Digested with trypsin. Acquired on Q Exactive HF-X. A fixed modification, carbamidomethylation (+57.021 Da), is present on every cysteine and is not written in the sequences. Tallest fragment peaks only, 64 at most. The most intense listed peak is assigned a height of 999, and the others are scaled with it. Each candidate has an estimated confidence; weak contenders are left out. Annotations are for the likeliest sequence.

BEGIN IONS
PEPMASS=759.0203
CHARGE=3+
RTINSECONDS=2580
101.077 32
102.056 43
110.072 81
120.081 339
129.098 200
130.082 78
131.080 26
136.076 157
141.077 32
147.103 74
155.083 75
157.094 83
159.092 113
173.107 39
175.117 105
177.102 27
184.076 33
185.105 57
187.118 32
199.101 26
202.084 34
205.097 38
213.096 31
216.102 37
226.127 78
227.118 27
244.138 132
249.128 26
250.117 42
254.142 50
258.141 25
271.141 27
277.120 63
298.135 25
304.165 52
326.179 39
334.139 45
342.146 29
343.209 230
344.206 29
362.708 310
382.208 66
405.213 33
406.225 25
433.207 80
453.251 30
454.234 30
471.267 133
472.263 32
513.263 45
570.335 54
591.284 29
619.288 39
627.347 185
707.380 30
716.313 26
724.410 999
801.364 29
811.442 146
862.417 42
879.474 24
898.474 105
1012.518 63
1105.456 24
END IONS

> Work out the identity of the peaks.
| m/z | ion |
|---|---|
| 175.12 | y1 +R |
| 343.21 | y3 +PA |
| 471.27 | y4 +Q |
| 570.34 | y5 +V |
| 724.41 | y7 +PG |
| 362.71 | y7^2+ |
| 811.44 | y8 +S |
| 406.23 | y8^2+ |
| 898.47 | y9 +S |
| 1012.52 | y10 +N |
| 304.17 | b3 +VGF |
| 433.21 | b4 +E |
| 619.29 | b5 +W |
| 1105.46 | b10 |
| 326.18 | y3-NH3 |
| 707.38 | y7-NH3 |
| 405.21 | a4 |
| 155.08 | int PG |
| 177.10 | int GF-CO |
| 205.10 | int GF |
| 277.12 | int FE |
| 334.14 | int GFE |
| 382.21 | int PGVQ |
| 102.06 | E immonium |
| 120.08 | F immonium |
| 159.09 | W immonium |

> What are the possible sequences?
VGFEWNEDGAGTNSSPGVQPAR
Estimated probability: 99%

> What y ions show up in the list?
y1, y3, y4, y5, y7, y8, y9 and y10.